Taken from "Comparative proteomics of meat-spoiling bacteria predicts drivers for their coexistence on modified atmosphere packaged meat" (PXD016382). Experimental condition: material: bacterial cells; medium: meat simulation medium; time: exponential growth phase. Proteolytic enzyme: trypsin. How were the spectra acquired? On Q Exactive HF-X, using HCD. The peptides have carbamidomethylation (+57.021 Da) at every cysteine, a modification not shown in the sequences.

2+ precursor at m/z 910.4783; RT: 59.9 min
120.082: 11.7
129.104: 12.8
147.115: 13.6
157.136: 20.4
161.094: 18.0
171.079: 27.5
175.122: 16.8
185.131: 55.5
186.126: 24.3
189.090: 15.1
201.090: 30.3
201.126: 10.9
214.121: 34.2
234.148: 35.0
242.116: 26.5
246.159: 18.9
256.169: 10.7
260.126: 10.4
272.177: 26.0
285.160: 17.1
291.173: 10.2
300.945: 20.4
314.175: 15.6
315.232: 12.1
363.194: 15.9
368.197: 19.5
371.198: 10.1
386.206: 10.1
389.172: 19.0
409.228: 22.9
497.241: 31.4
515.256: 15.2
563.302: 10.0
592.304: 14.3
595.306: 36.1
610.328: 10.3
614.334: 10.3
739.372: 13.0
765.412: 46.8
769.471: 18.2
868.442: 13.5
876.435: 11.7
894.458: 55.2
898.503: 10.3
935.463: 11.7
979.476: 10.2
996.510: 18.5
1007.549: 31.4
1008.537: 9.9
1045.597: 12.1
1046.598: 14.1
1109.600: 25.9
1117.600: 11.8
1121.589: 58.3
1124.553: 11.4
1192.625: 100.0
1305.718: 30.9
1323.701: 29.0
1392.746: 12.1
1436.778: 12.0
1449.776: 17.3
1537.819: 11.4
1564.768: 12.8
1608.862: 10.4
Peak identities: y1+ = 175.12 | y2+ = 246.16 | y3+ = 409.23 | y4+ = 595.31 | y6+ = 765.41 | y7+ = 894.46 | y8+ = 1007.55 | y9+ = 1121.59 | y10+ = 1192.63 | y11+ = 1305.72 | y12+ = 1392.75 | y13+ = 1449.78 | b2+ = 185.13 | b3+ = 256.17 | b4+ = 371.20 | b6+ = 515.26 | b6-H2O+ = 497.24 | b7-H2O+ = 610.33 | a2+ = 157.14 | int(SI) = 201.13 | int(SIAN) = 386.21
Likeliest peptide: IAADGSIANLEGLWYAR [secure]
Monoisotopic mass: 1818.9264 Da | Explained intensity: 46% | Bond coverage: 14 of 16 | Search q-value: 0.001 | Neutral mass: 1818.942 Da | Peptide ends: one end was not made by the enzyme